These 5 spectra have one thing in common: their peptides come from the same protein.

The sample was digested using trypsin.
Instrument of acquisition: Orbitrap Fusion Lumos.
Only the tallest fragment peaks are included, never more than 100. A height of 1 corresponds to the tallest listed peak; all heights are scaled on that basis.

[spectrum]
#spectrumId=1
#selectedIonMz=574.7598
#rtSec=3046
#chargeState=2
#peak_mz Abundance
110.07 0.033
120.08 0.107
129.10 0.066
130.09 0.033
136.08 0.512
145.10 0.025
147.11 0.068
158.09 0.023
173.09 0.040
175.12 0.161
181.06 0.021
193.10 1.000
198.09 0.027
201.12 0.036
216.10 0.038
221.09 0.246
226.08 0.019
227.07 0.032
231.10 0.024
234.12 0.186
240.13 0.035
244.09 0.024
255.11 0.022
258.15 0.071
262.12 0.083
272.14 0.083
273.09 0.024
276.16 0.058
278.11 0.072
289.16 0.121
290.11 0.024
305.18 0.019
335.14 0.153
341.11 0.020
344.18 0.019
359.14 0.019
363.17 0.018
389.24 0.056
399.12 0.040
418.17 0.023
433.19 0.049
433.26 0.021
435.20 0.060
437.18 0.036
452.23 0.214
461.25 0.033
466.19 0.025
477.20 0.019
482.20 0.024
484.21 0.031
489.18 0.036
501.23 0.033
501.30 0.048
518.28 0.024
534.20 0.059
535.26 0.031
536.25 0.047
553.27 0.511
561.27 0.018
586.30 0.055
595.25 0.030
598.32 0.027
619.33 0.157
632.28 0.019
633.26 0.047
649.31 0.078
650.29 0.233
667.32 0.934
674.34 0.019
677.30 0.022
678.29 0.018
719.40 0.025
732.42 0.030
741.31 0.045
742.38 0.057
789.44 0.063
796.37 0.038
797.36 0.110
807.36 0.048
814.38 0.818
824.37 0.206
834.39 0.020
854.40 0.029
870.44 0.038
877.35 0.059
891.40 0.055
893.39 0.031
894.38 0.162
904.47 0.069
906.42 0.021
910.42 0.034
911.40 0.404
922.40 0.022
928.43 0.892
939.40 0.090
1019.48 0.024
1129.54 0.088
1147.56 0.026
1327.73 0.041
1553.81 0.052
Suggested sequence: GYNFNTYNR
ID confidence: very strong, 99%
Fragment annotation:
- 193.10: a2+
- 667.32: y5+
- 928.43: y7+
- 814.38: y6+
- 136.08: imm. Y
- 553.27: y4+
- 911.40: y7-NH3+
- 221.09: b2+
- 650.29: y5-NH3+
- 452.23: y3+
- 234.12: internal NF-CO
- 175.12: y1+
- 335.14: b3+
- 289.16: y2+
- 797.36: y6-NH3+
- 120.08: imm. F
- 262.12: internal NF
- 272.14: y2-NH3+
- 649.31: y5-H2O+
- 278.11: internal YN
- 435.20: y3-NH3+
- 536.25: y4-NH3+
- 216.10: internal NT
- 796.37: y6-H2O+
- 910.42: y7-H2O+
- 535.26: y4-H2O+
- 198.09: internal NT-H2O
- 482.20: b4+
- 158.09: y1-NH3+
- 363.17: internal FNT

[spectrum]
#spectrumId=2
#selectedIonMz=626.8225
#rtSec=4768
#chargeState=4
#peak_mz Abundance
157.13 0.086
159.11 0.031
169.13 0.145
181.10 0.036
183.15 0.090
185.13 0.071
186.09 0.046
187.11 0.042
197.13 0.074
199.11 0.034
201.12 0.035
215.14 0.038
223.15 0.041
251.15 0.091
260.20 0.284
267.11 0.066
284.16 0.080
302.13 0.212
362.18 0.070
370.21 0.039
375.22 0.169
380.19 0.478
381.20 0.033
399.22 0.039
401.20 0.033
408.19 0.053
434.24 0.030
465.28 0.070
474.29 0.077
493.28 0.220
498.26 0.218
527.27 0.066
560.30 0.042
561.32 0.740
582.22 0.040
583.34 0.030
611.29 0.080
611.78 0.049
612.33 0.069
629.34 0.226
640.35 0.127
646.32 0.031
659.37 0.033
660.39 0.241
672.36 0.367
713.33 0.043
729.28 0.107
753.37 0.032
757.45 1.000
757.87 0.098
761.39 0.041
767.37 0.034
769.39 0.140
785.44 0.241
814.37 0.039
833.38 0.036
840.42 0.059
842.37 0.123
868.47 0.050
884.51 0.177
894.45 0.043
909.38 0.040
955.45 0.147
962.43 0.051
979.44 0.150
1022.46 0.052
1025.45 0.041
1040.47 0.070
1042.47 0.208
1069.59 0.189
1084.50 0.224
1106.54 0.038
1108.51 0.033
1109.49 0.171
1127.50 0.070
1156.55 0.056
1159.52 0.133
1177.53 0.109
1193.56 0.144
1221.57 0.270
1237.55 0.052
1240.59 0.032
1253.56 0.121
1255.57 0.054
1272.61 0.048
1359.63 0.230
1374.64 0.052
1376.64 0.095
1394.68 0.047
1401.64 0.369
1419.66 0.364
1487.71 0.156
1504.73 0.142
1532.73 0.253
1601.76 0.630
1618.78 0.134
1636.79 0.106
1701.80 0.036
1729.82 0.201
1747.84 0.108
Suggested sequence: LEHLFEADEHPTLSQPVSVDLK
ID confidence: very strong, 99%
Fragment annotation:
- 757.45: y7+
- 561.32: y5+
- 1601.76: b14-H2O+
- 380.19: b3+
- 1401.64: b12-H2O+
- 1419.66: b12+
- 260.20: y2+
- 1221.57: b10+
- 1532.73: b13+
- 660.39: y6+
- 1084.50: b9+
- 493.28: b4+
- 498.26: internal PVSVD
- 302.13: internal SVD
- 1729.82: b15-H2O+
- 375.22: y3+
- 955.45: b8+
- 169.13: internal PV-CO
- 1193.56: a10+
- 769.39: b6+
- 640.35: b5+
- 1747.84: b15+
- 757.87: b13-H2O++
- 251.15: internal HL
- 284.16: internal PVS
- 474.29: y4+
- 197.13: internal PV
- 362.18: b3-H2O+
- 465.28: a4+
- 267.11: internal EH
- 840.42: b7+
- 868.47: y8-NH3+
- 187.11: internal VS
- 223.15: internal HL-CO
- 399.22: internal PTLS
- 215.14: a2+
- 181.10: internal PT-H2O
- 201.12: internal LS
- 199.11: internal PT
- 401.20: internal VSVD
- 159.11: internal VS-CO
- 434.24: y8-H2O++
Probably co-isolated: ALGQVLPELEGK (2+), giving b2+ 185.13, b4+ 370.21, y6+ 672.36, y7+ 785.44, y8+ 884.51, y10+ 1069.59

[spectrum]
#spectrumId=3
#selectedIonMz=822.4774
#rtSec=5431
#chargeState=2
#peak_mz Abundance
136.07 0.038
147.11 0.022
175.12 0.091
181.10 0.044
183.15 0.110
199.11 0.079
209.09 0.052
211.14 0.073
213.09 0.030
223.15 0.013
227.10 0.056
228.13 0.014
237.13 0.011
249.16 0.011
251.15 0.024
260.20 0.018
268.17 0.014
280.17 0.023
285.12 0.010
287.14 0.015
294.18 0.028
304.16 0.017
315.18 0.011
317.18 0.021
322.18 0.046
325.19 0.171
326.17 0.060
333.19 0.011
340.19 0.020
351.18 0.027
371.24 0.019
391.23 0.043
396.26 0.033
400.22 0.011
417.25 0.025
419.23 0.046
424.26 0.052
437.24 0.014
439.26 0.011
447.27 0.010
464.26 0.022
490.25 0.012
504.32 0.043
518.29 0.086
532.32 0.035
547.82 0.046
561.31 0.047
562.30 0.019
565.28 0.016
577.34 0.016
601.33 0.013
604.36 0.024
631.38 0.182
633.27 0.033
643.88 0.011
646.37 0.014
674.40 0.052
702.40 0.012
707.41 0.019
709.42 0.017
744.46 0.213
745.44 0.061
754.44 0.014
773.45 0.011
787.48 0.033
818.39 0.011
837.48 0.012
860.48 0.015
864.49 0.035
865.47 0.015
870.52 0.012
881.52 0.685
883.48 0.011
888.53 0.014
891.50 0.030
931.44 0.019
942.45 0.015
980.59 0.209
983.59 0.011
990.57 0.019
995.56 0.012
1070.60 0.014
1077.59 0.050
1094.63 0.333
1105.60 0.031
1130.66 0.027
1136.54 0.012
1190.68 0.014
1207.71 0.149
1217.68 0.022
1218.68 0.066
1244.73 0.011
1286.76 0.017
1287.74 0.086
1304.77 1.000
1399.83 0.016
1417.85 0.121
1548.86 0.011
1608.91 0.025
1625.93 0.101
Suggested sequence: EPLPLNVHLLTLER
ID confidence: very strong, 99%
Fragment annotation:
- 1304.77: y11+
- 881.52: y7+
- 1094.63: y9+
- 744.46: y6+
- 980.59: y8+
- 631.38: y5+
- 325.19: internal PLN
- 1207.71: y10+
- 1417.85: y12+
- 183.15: internal PL-CO
- 175.12: y1+
- 518.29: y4+
- 1287.74: y11-NH3+
- 199.11: a2+
- 211.14: internal PL
- 227.10: b2+
- 424.26: internal PLNV
- 674.40: internal PLNVHL
- 209.09: b2-H2O+
- 1077.59: y9-NH3+
- 561.31: internal PLNVH
- 547.82: y9++
- 419.23: b4-H2O+
- 322.18: b3-H2O+
- 532.32: b5-H2O+
- 864.49: y7-NH3+
- 351.18: internal NVH
- 417.25: y3+
- 604.36: y10++
- 251.15: internal HL
- 464.26: internal LNVH
- 340.19: b3+
- 1286.76: y11-H2O+
- 709.42: y12++
- 304.16: y2+
- 1399.83: y12-H2O+
- 287.14: y2-NH3+
- 1190.68: y10-NH3+
- 437.24: b4+
- 228.13: internal LN
- 223.15: internal HL-CO
- 995.56: b9-H2O+
- 237.13: internal VH
- 400.22: y3-NH3+
- 643.88: y11-H2O++

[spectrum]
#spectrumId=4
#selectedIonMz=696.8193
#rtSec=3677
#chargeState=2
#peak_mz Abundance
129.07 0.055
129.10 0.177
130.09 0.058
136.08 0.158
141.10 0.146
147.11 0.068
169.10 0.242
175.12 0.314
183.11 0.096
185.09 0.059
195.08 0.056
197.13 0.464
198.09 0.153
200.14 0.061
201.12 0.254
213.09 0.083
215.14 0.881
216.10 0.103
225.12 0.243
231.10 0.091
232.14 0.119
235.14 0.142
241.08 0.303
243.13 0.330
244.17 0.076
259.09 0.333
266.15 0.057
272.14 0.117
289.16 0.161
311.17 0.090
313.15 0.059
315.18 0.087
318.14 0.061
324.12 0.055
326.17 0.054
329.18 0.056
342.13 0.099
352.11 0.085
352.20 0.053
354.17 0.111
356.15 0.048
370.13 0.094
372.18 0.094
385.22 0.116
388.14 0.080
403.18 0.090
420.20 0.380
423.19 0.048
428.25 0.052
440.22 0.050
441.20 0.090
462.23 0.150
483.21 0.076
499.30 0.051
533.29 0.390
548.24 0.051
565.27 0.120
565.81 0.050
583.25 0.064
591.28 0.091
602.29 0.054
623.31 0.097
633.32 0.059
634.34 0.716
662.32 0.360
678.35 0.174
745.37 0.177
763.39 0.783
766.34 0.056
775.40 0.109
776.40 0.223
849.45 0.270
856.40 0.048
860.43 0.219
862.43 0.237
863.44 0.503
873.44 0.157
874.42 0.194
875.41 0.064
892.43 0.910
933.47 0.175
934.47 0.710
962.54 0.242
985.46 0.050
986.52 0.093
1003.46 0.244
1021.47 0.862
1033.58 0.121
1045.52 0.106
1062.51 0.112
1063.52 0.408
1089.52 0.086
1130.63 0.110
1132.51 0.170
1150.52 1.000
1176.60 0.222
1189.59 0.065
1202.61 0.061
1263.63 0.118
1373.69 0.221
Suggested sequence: ELEEEETLMNR
ID confidence: very strong, 99%
Fragment annotation:
- 1150.52: y9+
- 892.43: y7+
- 215.14: a2+
- 1021.47: y8+
- 763.39: y6+
- 634.34: y5+
- 533.29: y4+
- 420.20: y3+
- 259.09: internal EE
- 243.13: b2+
- 175.12: y1+
- 241.08: internal EE-H2O
- 1003.46: y8-H2O+
- 225.12: b2-H2O+
- 874.42: y7-H2O+
- 745.37: y6-H2O+
- 1132.51: y9-H2O+
- 289.16: y2+
- 272.14: y2-NH3+
- 354.17: b3-H2O+
- 623.31: y10-H2O++
- 370.13: internal EEE-H2O
- 372.18: b3+
- 231.10: internal ET
- 403.18: y3-NH3+
- 213.09: internal ET-H2O
- 388.14: internal EEE
- 483.21: b4-H2O+
- 875.41: y7-NH3+

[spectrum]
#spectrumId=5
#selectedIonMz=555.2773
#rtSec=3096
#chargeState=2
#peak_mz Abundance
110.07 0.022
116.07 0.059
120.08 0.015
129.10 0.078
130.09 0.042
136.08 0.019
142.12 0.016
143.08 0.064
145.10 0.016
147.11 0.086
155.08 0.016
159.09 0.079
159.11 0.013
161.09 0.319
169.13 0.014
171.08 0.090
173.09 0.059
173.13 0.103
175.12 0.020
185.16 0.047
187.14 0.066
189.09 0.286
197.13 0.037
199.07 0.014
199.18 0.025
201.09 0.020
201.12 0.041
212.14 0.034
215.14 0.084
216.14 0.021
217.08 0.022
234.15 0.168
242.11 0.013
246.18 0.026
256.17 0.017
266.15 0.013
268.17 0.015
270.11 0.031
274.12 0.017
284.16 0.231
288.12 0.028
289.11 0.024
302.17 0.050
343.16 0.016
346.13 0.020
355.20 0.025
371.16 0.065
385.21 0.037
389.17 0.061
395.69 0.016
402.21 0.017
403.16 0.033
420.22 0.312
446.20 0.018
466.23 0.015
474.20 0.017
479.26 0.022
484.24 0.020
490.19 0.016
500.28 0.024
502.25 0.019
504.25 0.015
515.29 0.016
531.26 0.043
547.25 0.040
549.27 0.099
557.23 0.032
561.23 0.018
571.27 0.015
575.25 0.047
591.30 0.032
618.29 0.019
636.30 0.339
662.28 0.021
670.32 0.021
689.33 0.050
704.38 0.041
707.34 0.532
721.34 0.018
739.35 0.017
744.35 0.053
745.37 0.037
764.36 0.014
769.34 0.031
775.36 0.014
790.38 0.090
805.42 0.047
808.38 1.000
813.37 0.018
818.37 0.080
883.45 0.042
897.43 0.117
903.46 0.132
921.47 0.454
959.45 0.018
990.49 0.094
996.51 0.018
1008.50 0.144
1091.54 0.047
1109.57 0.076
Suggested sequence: TSLTASEWSK
ID confidence: very strong, 99%
Fragment annotation:
- 808.38: y7+
- 707.34: y6+
- 921.47: y8+
- 636.30: y5+
- 161.09: a2+
- 420.22: y3+
- 189.09: b2+
- 284.16: b3-H2O+
- 234.15: y2+
- 1008.50: y9+
- 903.46: y8-H2O+
- 173.13: internal SL-CO
- 549.27: y4+
- 990.49: y9-H2O+
- 790.38: y7-H2O+
- 171.08: b2-H2O+
- 147.11: y1+
- 215.14: internal LT
- 159.09: imm. W
- 129.10: y1-H2O+
- 187.14: internal LT-CO
- 389.17: internal TASE
- 173.09: internal TA
- 689.33: y6-H2O+
- 302.17: b3+
- 531.26: y4-H2O+
- 130.09: y1-NH3+
- 201.12: internal SL
- 197.13: internal LT-H2O
- 385.21: b4-H2O+
- 403.16: internal SEW
- 270.11: internal ASE-H2O
- 288.12: internal ASE
- 217.08: internal SE
- 216.14: y2-H2O+
- 618.29: y5-H2O+
- 274.12: internal WS
- 474.20: internal ASEW
- 402.21: y3-H2O+
- 155.08: internal TA-H2O
- 395.69: y7-H2O++
- 145.10: internal TA-CO
- 490.19: internal SEWS
- 199.07: internal SE-H2O

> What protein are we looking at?
Glycoside hydrolase family 38 central domain-containing protein (g.41821, A0A1B6ERN5, Cuerna arida).

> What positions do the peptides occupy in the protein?
ELEEEETLMNR (132-142), GYNFNTYNR (373-381), TSLTASEWSK (638-647), EPLPLNVHLLTLER (659-672), LEHLFEADEHPTLSQPVSVDLK (682-703).

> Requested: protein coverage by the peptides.
Residue count: 66 covered of 774 total (9%).